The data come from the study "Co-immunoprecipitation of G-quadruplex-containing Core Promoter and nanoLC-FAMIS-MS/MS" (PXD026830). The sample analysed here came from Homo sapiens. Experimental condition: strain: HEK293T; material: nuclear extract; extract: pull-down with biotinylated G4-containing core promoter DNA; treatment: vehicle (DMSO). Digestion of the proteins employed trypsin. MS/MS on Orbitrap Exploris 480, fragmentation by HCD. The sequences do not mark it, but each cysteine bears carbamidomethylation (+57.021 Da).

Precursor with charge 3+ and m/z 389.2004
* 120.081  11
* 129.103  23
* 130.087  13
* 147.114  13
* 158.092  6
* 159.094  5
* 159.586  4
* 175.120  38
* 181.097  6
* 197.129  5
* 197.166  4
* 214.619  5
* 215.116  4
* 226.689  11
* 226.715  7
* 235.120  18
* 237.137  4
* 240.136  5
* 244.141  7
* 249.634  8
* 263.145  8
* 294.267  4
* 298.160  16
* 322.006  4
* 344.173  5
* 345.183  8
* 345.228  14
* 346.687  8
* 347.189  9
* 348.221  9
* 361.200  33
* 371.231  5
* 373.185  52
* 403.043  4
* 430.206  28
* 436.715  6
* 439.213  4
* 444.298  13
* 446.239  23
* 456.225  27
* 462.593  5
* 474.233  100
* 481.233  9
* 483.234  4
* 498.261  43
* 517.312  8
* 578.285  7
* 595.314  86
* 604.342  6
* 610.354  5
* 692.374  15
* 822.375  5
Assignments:
175.120 → y1
361.200 → y2
498.261 → y3
249.634 → y3²⁺
595.314 → y4
298.160 → y4²⁺
692.374 → y5
346.687 → y5²⁺
244.141 → b2
373.185 → b3
474.233 → b4
158.092 → y1-NH3
344.173 → y2-NH3
481.233 → y3-NH3
578.285 → y4-NH3
456.225 → b4-H2O
446.239 → a4
235.120 → PH internal
159.094 → Imm-W
Proposed peptide: RSETPPHWR (0.99)
Mods: none | Chemical formula: C51H76N18O14 | Calculated monoisotopic mass: 1164.5788 Da | Error: +0.5 ppm | Intensity explained: 66% | Cleavages seen: 7 of 8 | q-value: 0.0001 | Protein match: Peptidyl-prolyl cis-trans isomerase G (PPIG, Q13427) | Position in protein: 355-363 | Neutral mass: 1164.579 Da | Residues the ladder does not order: R1-S2